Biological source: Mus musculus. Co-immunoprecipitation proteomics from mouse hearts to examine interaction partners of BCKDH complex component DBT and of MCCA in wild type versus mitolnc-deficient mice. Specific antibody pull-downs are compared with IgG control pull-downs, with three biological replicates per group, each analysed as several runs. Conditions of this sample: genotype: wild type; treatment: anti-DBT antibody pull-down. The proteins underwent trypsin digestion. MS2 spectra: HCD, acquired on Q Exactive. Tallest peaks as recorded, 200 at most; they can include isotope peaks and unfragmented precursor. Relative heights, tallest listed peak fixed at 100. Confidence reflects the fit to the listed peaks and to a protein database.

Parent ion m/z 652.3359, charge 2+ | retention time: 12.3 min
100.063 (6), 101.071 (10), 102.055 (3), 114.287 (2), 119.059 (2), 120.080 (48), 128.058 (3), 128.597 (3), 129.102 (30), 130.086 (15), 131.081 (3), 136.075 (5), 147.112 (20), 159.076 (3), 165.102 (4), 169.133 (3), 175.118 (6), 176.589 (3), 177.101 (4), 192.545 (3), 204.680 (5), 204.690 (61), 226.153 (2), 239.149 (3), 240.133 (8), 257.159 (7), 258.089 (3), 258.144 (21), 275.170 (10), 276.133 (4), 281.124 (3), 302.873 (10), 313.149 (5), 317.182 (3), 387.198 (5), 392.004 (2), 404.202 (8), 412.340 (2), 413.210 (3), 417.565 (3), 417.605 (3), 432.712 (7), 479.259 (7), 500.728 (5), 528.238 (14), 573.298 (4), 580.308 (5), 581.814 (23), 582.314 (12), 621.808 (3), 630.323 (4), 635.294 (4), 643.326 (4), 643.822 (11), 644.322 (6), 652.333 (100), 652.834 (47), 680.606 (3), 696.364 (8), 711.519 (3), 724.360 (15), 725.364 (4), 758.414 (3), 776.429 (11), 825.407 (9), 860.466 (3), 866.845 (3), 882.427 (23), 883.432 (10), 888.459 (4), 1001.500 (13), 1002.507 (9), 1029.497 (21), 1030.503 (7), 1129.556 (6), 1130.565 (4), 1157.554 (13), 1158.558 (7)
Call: [+26.0157]-DRTEPVTGFQK
Probability: 65%
Not ruled out: none found
Marked peaks: 147.112 (y1); 275.170 (y2); 479.259 (y4); 580.308 (y5); 776.429 (y7); 581.814 (y10(2+)); 528.238 (b4); 313.149 (b5(2+)); 724.360 (b6); 825.407 (b7); 413.210 (b7(2+)); 882.427 (b8); 1029.497 (b9); 1157.554 (b10); 129.102 (y1-H2O); 130.086 (y1-NH3); 257.159 (y2-H2O); 258.144 (y2-NH3); 758.414 (y7-H2O); 573.298 (y10-NH3(2+)); 281.124 (b2-NH3); 404.202 (b7-H2O(2+)); 432.712 (b8-H2O(2+)); 696.364 (a6); 1001.500 (a9); 1129.556 (a10); 643.326 (prec-H2O(2+)); 643.822 (prec-NH3(2+)); 652.333 (prec(2+)); 131.081 (internal-TG-CO); 159.076 (internal-TG); 276.133 (internal-FQ); 387.198 (internal-RTE); 630.323 (internal-PVTGFQ); 101.071 (immonium Q); 102.055 (immonium E); 120.080 (immonium F); 582.314 (y10(2+) isotope); 644.322 (prec-NH3(2+) isotope); 652.834 (prec(2+) isotope); 725.364 (b6 isotope); 883.432 (b8 isotope); 1002.507 (a9 isotope); 1030.503 (b9 isotope); 1130.565 (a10 isotope); 1158.558 (b10 isotope)